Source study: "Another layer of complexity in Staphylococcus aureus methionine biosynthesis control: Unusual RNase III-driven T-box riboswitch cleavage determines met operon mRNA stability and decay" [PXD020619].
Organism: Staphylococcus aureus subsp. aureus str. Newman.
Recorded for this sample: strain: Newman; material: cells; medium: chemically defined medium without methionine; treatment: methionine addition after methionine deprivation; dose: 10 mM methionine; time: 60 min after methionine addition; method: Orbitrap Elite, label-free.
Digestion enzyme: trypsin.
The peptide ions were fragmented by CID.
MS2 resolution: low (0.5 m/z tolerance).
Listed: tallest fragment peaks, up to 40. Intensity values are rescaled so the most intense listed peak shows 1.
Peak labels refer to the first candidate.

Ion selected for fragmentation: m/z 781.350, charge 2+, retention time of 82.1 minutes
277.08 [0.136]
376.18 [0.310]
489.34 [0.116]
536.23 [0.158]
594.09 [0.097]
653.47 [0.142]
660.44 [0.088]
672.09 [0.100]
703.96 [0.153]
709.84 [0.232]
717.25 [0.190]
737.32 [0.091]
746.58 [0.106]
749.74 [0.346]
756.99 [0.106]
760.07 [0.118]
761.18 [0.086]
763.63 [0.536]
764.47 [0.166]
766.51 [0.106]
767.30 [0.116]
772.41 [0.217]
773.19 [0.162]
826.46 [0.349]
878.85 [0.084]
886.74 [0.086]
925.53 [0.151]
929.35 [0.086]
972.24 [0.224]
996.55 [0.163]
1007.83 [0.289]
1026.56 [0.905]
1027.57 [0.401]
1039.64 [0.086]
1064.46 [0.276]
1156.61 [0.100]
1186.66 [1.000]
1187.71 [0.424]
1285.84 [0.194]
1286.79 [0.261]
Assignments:
y9 1186.66
y8 1026.56
y9 isotope 1187.71
y8 isotope 1027.57
b3 376.18
p-H2O²⁺ 772.41
y10 1285.84
b4 536.23
y5 653.47
b2 277.08
y6 766.51
y9²⁺ 594.09
y7 929.35
Matches:
1) M[Oxidation]EVC[Carbamidomethyl]PYLEETFK: 0.99
Theoretical neutral mass: 1560.6840 Da; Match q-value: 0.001; From protein: HTH hxlR-type domain-containing protein (NWMN_2027, A0A0H3K9R2); Residues: 2-13; Protein's organism: Staphylococcus aureus; Precursor neutral mass: 1560.685 Da; Stretches of unproven order: M1-E2, E8-K12